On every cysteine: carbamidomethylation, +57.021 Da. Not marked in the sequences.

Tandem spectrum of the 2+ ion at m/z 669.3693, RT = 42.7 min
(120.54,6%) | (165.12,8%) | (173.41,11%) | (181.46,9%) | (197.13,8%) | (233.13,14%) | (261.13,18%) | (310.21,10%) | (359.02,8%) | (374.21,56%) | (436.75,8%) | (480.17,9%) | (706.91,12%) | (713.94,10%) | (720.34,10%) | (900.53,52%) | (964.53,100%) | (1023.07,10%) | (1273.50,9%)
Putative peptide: M[Oxidation]LLPALM[Oxidation]TLFR, 0.60
Peak annotations:
ion	m/z
b2-CH4SO	197.13
a2	233.13
b2	261.13
b3-CH4SO	310.21
b3	374.21
y8-CH4SO	900.53
y8	964.53

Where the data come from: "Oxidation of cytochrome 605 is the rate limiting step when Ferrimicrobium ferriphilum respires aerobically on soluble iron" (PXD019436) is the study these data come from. This one is from Ferrimicrobium acidiphilum DSM 19497. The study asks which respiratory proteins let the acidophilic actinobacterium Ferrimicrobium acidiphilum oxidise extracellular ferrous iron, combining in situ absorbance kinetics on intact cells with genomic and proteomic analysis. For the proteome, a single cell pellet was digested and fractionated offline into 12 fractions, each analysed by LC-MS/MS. Conditions of this sample: strain: DSM 19497; material: cells. Proteins were subjected to digestion with trypsin. Instrument: Orbitrap Fusion; fragmentation: HCD.